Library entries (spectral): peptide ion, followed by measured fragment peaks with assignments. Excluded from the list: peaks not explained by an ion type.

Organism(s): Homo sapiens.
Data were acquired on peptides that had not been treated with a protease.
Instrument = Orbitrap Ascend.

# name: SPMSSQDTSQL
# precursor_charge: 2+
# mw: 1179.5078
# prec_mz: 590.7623
Mass       int        Annotation
================================
132.102    22         y(1)
157.097    17         a(2)
171.077    7          TS-18 internal
185.092    9          b(2)
189.087    7          TS internal
198.088    6          SQ-18 internal
216.098    35         SQ internal
242.150    39         y(2)-18
243.134    51         y(2)-17
244.093    7          QD internal
260.161    17         y(2)
298.122    10         b(3)-18
316.133    12         b(3)
330.167    36         y(3)-17
347.192    6          y(3)
385.154    9          b(4)-18
432.174    8          SQDT internal
472.188    13         b(5)-18
490.197    12         b(5)
531.226    9          PMSSQ internal
600.245    17         b(6)-18
618.254    28         b(6)
646.254    18         PMSSQD internal
715.271    10         b(7)-18
733.281    78         b(7)
806.336    7          a(8)
816.320    46         b(8)-18
834.330    86         b(8)
903.353    100        b(9)-18
921.365    24         b(9)
1031.416   20         b(10)-18
1049.424   27         b(10)
Conf.: 85%
Not ruled out: PSMSSQDTSQL - 10%